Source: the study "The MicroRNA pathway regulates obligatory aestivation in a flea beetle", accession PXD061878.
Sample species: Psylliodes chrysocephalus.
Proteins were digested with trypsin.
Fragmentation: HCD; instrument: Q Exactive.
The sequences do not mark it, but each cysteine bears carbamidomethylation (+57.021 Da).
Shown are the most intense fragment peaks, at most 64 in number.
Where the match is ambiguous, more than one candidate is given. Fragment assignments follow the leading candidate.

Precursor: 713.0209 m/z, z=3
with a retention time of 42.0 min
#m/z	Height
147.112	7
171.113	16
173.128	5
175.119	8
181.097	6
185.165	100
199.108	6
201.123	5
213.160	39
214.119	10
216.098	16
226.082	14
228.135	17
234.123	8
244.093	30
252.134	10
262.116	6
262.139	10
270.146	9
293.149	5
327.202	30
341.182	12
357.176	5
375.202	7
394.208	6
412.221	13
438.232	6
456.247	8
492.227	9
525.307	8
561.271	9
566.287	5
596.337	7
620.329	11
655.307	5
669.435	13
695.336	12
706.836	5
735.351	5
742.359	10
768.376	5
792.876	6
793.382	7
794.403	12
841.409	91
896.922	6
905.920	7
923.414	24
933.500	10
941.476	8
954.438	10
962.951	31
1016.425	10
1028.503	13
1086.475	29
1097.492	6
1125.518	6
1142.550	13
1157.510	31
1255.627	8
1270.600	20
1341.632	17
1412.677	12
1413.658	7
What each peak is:
y1 +K 147.112
y2 +D 262.139
y4 +TE 492.227
y5 +K 620.329
y6 +D 735.351
y8 +GM 923.414
y9 +Y 1086.475
y10 +A 1157.510
y11 +L 1270.600
y12 +A 1341.632
y13 +A 1412.677
y13++ 706.836
y14++ +A 742.359
y15++ +T 792.876
y16++ +P 841.409
y17++ +E 905.920
y18++ +N 962.951
b2 +VI 213.160
b3 +N 327.202
b4 +E 456.247
y17-H2O++ 896.922
y18-NH3++ 954.438
b4-H2O 438.232
a2 185.165
internal PT-CO 171.113
internal PT-H2O 181.097
internal PT 199.108
internal AAA 214.119
internal NE-CO 216.098
internal NE-H2O 226.082
internal IN 228.135
internal NE 244.093
internal PTA-H2O 252.134
internal PTA 270.146
internal PTAA 341.182
internal INE 357.176
internal PTAAA 412.221
y15++ 13C 793.382
Call: VINEPTAAALAYGMDKTEDK
ID confidence: 0.99
PTMs: none | Molecular formula: C92H149N23O33S | Share of listed intensity explained: 77% | Bonds covered: 16 of 19 | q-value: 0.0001 | Species: Psylliodes chrysocephalus | Neutral mass: 2136.041 Da